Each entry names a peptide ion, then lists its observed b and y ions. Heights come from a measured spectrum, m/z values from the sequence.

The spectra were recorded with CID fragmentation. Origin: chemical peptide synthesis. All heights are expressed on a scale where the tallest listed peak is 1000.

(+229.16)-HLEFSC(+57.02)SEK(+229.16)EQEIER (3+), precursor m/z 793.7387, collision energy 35
304.162; 20 y2
305.182; 10 b3++
367.229; 180 b1
378.716; 20 b4++
417.246; 120 y3
422.232; 20 b5++
480.313; 120 b2
546.288; 30 y4
580.827; 260 y7++
609.356; 260 b3
610.284; 70 b8++
645.349; 40 y8++
674.347; 170 y5
688.865; 110 y9++
756.424; 120 b4
768.880; 110 y10++
803.389; 60 y6
812.396; 120 y11++
843.456; 50 b5
853.435; 350 b10++
885.930; 560 y12++
917.464; 110 b11++
950.451; 420 y13++
981.985; 610 b12++
1003.487; 30 b6
1006.993; 1000 y14++
1038.527; 150 b13++
1090.519; 30 b7
1103.049; 850 b14++
1160.647; 50 y7
1219.562; 90 b8
1289.690; 10 y8
1376.722; 20 y9
1623.785; 10 y11

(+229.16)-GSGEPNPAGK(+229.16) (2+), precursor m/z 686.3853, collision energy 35
287.192; 40 b1
374.224; 50 b2
376.276; 90 y1
431.245; 100 b3
433.297; 210 y2
504.334; 40 y3
543.293; 10 y9++
560.288; 900 b4
601.387; 560 y4
657.341; 70 b5
715.430; 50 y5
771.383; 400 b6
812.483; 1000 y6
868.436; 20 b7
939.473; 120 b8
941.525; 30 y7
996.495; 60 b9
998.547; 70 y8
1085.579; 50 y9

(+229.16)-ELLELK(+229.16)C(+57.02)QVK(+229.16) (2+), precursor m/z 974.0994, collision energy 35
359.213; 575 b1
376.276; 822 y1
472.297; 589 b2
475.344; 260 y2
560.849; 55 y5++
585.381; 685 b3
592.886; 507 b6++
603.403; 205 y3
617.391; 466 y6++
672.902; 110 b7++
681.913; 233 y7++
714.424; 1000 b4
736.931; 452 b8++
738.455; 616 y8++
763.433; 740 y4
786.465; 575 b9++
794.997; 712 y9++
827.508; 397 b5
1120.691; 685 y5
1184.766; 589 b6
1233.775; 794 y6
1344.796; 219 b7
1362.818; 603 y7
1472.855; 288 b8
1475.902; 274 y8
1571.923; 534 b9
1588.986; 247 y9

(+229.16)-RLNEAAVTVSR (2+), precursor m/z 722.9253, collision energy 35
262.151; 51 y2
361.219; 51 y3
386.271; 339 b1
442.761; 136 b6++
462.267; 102 y4
473.751; 17 y9++
492.295; 220 b7++
499.355; 68 b2
530.293; 34 y10++
542.819; 593 b8++
561.336; 102 y5
592.353; 339 b9++
613.398; 220 b3
632.373; 475 y6
635.869; 627 b10++
703.410; 1000 y7
742.441; 610 b4
813.478; 102 b5
832.452; 102 y8
884.515; 237 b6
946.495; 203 y9
983.584; 288 b7
1059.579; 729 y10
1084.631; 136 b8
1183.700; 203 b9
1270.732; 475 b10

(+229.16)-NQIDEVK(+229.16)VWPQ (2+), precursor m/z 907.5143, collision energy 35
430.208; 20 y3
443.771; 20 y5++
472.272; 50 b2
557.827; 10 y7++
585.356; 30 b3
615.340; 20 y8++
643.379; 200 b7++
671.882; 30 y9++
692.914; 440 b8++
700.383; 180 b4
735.911; 20 y10++
785.953; 1000 b9++
829.425; 100 b5
834.480; 90 b10++
886.535; 90 y5
928.494; 30 b6
985.603; 30 y6
1114.646; 70 y7
1229.673; 30 y8
1285.752; 30 b7
1342.757; 20 y9
1384.820; 50 b8
1470.815; 20 y10
1570.899; 50 b9

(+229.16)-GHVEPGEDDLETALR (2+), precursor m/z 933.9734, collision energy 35
287.192; 30 b1
359.240; 10 y3
424.251; 160 b2
460.288; 150 y4
523.319; 300 b3
559.770; 10 y10++
583.270; 20 b9++
589.330; 20 y5
608.296; 40 y11++
639.812; 20 b10++
652.362; 660 b4
702.414; 450 y6
704.333; 40 b11++
749.414; 20 b5
754.857; 20 b12++
790.881; 50 y14++
806.436; 40 b6
817.441; 330 y7
846.918; 30 b14++
935.478; 10 b7
1050.505; 280 b8
1061.511; 20 y9
1118.532; 80 y10
1165.532; 370 b9
1215.585; 1000 y11
1278.616; 30 b10
1344.628; 210 y12
1407.659; 140 b11
1443.696; 140 y13
1508.707; 30 b12
1579.744; 20 b13
1580.755; 50 y14
1692.828; 50 b14

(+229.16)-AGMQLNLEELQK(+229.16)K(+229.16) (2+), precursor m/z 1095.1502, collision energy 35
358.229; 71 b2
376.276; 323 y1
489.269; 162 b3
617.328; 455 b4
673.426; 61 y7++
730.412; 414 b5
733.534; 475 y2
786.990; 111 y9++
844.455; 545 b6
851.019; 51 y10++
861.592; 404 y3
907.516; 525 b12++
916.539; 212 y11++
945.050; 556 y12++
957.539; 414 b7
974.676; 535 y4
1086.582; 1000 b8
1103.719; 354 y5
1215.624; 515 b9
1232.761; 414 y6
1328.708; 283 b10
1345.846; 333 y7
1456.767; 252 b11
1459.888; 525 y8
1572.973; 323 y9
1701.031; 141 y10
1814.025; 252 b12
1832.072; 151 y11
1889.093; 141 y12

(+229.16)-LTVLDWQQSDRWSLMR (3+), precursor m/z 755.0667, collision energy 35
343.254; 100 b1
419.243; 20 y3
424.732; 450 y6++
444.302; 100 b2
482.245; 10 y7++
506.276; 70 y4
525.761; 70 y8++
543.370; 170 b3
589.790; 30 y9++
653.820; 20 y10++
656.454; 140 b4
692.355; 130 y5
746.859; 920 y11++
771.481; 1000 b5
786.423; 80 b11++
804.373; 50 y12++
848.456; 100 y6
860.915; 40 y13++
879.462; 40 b12++
910.449; 70 y14++
922.978; 130 b13++
957.561; 80 b6
960.973; 310 y15++
963.483; 20 y7
979.520; 220 b14++
1045.041; 300 b15++
1050.515; 10 y8
1085.619; 40 b7
1213.678; 10 b8
1415.737; 90 b10